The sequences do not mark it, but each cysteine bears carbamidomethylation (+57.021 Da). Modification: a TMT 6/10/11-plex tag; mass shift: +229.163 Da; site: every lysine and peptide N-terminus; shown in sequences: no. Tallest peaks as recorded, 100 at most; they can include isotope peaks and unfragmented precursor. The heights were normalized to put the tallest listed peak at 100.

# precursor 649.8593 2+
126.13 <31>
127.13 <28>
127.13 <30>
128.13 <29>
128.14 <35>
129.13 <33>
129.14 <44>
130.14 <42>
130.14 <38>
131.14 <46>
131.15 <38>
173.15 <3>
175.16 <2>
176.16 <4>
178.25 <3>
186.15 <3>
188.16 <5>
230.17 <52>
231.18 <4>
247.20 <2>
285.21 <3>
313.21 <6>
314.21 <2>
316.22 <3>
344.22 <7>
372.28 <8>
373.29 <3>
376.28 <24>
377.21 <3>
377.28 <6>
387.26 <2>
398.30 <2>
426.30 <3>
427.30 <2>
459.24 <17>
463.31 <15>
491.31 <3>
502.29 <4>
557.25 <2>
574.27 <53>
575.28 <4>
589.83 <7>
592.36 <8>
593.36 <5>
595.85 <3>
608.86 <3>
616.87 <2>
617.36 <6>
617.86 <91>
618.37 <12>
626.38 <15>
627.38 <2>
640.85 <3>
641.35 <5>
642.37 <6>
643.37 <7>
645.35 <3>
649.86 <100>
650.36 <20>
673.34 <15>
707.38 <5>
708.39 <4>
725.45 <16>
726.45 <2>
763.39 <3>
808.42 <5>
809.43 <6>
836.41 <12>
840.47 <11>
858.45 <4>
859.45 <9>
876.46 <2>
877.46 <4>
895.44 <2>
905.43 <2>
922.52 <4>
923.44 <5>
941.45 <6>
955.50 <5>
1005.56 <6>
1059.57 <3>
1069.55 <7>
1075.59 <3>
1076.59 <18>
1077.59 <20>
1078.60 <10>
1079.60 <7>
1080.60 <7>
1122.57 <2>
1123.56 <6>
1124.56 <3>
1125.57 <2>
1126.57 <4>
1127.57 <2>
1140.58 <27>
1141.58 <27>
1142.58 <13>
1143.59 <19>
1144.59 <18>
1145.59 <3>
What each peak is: [(376.28, "y1"), (463.31, "y2"), (626.38, "y3"), (725.45, "y4"), (840.47, "y5"), (955.50, "y6"), (344.22, "b1"), (459.24, "b2"), (574.27, "b3"), (673.34, "b4"), (836.41, "b5"), (923.44, "b6"), (557.25, "b3-NH3"), (905.43, "b6-H2O"), (316.22, "a1"), (645.35, "a4"), (895.44, "a6"), (640.85, "parent-H2O++"), (641.35, "parent-NH3++"), (649.86, "parent++"), (230.17, "tag ion"), (126.13, "tag reporter"), (127.13, "tag reporter"), (127.13, "tag reporter"), (128.13, "tag reporter"), (128.14, "tag reporter"), (129.13, "tag reporter"), (129.14, "tag reporter"), (130.14, "tag reporter"), (130.14, "tag reporter"), (131.14, "tag reporter"), (131.15, "tag reporter"), (231.18, "tag ion M+1"), (377.28, "y1 M+1"), (575.28, "b3 M+1"), (627.38, "y3 M+1"), (650.36, "parent++ M+1"), (726.45, "y4 M+1")]
Proposed peptides:
1. NDDVYSK (confidence 99%)
Modifications: only the fixed ones; Monoisotopic mass: 1297.6920 Da; Error: +9.3 ppm; Backbone bonds with an ion: 6 of 6; Protein: Extracellular ligand-binding receptor (Dhaf_4926, B8G0I4); Species: Desulfitobacterium hafniense; Residues the ladder does not order: none

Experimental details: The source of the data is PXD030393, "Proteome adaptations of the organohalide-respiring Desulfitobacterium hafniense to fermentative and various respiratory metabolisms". The specimen is from Desulfitobacterium hafniense DCB-2. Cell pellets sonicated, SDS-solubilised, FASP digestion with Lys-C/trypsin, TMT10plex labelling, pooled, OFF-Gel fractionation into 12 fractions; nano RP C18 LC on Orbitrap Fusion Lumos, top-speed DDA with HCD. Sample details: strain: DCB-2; material: cells; extract: OFF-Gel peptide fraction; fraction: 01. The protease used was trypsin. Spectra from Orbitrap Fusion Lumos, fragmentation method HCD.